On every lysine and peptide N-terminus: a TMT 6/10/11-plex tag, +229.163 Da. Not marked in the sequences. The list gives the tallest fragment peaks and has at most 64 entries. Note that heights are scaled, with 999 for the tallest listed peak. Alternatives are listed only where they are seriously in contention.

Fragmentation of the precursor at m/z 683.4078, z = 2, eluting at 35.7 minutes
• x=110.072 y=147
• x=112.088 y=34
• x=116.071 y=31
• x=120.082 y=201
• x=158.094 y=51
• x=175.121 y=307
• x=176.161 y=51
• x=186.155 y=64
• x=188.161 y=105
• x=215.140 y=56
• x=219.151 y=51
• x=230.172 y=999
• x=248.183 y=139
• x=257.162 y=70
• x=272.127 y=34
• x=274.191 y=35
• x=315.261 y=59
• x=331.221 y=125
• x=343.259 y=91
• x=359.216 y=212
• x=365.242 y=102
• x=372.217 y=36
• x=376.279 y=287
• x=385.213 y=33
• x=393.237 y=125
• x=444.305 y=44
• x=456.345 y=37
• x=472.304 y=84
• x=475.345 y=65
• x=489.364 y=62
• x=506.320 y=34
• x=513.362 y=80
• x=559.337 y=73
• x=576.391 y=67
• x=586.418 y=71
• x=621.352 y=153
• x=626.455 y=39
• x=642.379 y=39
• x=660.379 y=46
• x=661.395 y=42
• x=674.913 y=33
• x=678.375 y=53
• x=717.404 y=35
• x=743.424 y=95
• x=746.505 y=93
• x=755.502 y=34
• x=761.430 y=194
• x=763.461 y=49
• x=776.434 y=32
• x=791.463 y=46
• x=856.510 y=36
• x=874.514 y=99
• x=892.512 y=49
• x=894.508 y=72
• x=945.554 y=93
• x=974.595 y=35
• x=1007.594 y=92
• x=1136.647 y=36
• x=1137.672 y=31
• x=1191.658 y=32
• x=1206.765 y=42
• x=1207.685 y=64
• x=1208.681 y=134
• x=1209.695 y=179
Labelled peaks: 175.12 (y1), 274.19 (y2), 894.51 (y8), 1007.59 (y9), 359.22 (b1), 472.30 (b2), 559.34 (b3), 660.38 (b4), 761.43 (b5), 874.51 (b6), 945.55 (b7), 158.09 (y1-NH3), 257.16 (y2-NH3), 642.38 (b4-H2O), 743.42 (b5-H2O), 856.51 (b6-H2O), 331.22 (a1), 444.31 (a2), 112.09 (immonium R-NH3), 120.08 (immonium F), 230.17 (whole tag)
Rank 1: EISTTIAFVR
Estimated confidence: 0.85
Close rivals: ELSTTIAFVR [0.15]
I/L variants: identical fragment masses.
Calculated mass: 1364.7867 Da | Error: +10.5 ppm | Share of listed intensity explained: 50% | Backbone bonds with an ion: 9 of 9 | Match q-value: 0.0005 | Neutral mass: 1364.801 Da

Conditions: A single TMT-labelled proteomics run of an Erwinia sample, apparently testing acquisition settings (Top10 HCD, isolation width 2, stepped collision energy 45, 60 min gradient). Digestion of the proteins employed trypsin. These are HCD spectra.